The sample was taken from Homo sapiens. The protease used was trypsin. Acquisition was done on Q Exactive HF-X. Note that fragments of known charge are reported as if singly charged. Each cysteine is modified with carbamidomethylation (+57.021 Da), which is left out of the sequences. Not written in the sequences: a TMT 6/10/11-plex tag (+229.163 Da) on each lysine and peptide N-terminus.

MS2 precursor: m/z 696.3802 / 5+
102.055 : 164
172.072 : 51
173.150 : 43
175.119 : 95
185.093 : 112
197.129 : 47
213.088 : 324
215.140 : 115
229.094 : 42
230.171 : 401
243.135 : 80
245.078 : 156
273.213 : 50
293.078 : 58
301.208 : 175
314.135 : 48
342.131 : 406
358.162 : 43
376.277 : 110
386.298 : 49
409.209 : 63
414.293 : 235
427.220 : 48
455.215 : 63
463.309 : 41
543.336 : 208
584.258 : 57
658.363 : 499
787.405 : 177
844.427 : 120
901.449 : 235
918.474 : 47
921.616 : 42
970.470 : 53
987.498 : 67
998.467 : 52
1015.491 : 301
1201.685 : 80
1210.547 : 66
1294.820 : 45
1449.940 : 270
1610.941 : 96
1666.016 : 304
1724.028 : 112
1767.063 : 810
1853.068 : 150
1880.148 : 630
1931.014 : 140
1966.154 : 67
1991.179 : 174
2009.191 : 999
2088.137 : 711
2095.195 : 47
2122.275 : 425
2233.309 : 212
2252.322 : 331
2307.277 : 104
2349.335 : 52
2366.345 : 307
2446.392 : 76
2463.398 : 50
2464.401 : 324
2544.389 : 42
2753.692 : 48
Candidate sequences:
- AIEDEGGNPDEIEITSEGNKKTSK (99%)
Error: -0.3 ppm | Source protein: Scaffold attachment factor B1 (SAFB, Q15424) | Location: 64-87 | Taxon: Homo sapiens | Observed mass: 3476.865 Da | Order not shown by the fragments: D10-E11, S16-E17, G18-K20, K21-T22
Peak assignments: 102.055: E immonium | 172.072: GN internal | 185.093: PD-CO internal | 197.129: IT-H2O internal | 213.088: PD internal | 215.140: IT internal | 229.094: GGN internal | 230.171: cleaved tag | 243.135: IE internal | 245.078: ED internal | 273.213: a1 | 301.208: b1 | 342.131: PDE internal | 358.162: IED internal | 376.277: y1 | 386.298: a2 | 414.293: b2 | 455.215: PDEI internal | 463.309: y2 | 543.336: b3 | 584.258: PDEIE internal | 658.363: b4 | 787.405: b5 | 844.427: b6 | 901.449: b7 | 921.616: y4 | 987.498: a8 | 998.467: b8-NH3 | 1015.491: b8 | 1210.547: b10-NH3 | 1449.940: y7 | 1666.016: y9 | 1767.063: y10 | 1880.148: y11 | 1991.179: y12-H2O | 2009.191: y12 | 2122.275: y13 | 2233.309: y14-H2O | 2349.335: y15-NH3 | 2366.345: y15 | 2446.392: y16-NH3 | 2463.398: y16